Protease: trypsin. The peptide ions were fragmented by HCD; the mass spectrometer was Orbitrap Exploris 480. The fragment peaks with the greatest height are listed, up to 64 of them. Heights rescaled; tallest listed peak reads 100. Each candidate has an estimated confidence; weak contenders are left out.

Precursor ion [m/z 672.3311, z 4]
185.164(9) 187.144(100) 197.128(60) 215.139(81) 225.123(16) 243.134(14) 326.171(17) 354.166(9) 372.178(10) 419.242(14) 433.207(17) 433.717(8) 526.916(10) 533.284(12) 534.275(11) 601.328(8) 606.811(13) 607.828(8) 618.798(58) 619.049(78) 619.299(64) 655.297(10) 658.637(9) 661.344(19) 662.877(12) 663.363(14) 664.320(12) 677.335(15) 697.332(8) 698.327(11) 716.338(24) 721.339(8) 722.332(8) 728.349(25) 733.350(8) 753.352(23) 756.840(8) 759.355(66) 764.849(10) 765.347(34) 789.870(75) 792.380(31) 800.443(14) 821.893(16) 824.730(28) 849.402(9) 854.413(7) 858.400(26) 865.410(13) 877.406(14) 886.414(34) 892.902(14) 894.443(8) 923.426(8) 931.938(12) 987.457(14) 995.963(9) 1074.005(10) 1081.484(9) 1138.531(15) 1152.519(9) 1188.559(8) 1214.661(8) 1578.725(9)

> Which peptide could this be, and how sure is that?
TLPVEGVQFHPESIASEHGHDMIR (confidence 0.99)

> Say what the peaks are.
- 187.144: a2
- 197.128: b2-H2O
- 215.139: b2
- 326.171: internal PVE
- 419.242: y3
- 433.207: y7++
- 526.916: y14+++
- 534.275: y4
- 618.798: y22++++
- 619.049: y22++++ iso1
- 619.299: y22++++ iso2
- 664.320: y17+++
- 697.332: y18+++
- 716.338: y19+++
- 728.349: y6
- 759.355: y20+++
- 789.870: y14++
- 792.380: y21+++
- 824.730: y22+++
- 849.402: y15-H2O++
- 858.400: y15++
- 865.410: y7
- 923.426: y16-NH3++
- 931.938: y16++
- 987.457: y17-NH3++
- 995.963: y17++
- 1074.005: y19++
- 1081.484: y9
- 1138.531: y20++
- 1152.519: y10
- 1578.725: y14